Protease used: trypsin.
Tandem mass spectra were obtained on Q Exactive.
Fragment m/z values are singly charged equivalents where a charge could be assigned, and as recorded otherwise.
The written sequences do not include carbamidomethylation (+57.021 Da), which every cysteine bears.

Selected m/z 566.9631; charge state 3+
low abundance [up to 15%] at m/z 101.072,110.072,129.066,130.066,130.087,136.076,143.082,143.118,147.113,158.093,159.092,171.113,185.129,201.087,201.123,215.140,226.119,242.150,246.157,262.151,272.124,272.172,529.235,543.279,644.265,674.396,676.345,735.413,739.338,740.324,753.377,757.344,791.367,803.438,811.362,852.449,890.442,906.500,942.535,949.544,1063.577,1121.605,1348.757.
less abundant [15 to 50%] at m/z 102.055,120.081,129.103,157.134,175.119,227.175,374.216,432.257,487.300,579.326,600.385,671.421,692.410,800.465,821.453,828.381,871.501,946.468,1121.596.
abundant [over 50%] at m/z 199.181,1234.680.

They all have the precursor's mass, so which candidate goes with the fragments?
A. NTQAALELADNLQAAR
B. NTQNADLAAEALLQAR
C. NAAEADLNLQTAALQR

B
Number of matched b and y ions: 2 for A, 13 for B and 2 for C.

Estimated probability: 99%
Fragment annotation: y4 = 487.300, y6 = 671.421, y5 = 600.385, y3 = 374.216, y1 = 175.119, y7 = 800.465, y8 = 871.501, imm(E) = 102.055, b8 = 828.381, imm(Q) = 101.072, b7 = 757.344, b6 = 644.265, y2 = 246.157, b8-NH3 = 811.362, b7-NH3 = 740.324, b7-H2O = 739.338, y9 = 942.535, b5 = 529.235, int. AAE = 272.124, y1-NH3 = 158.093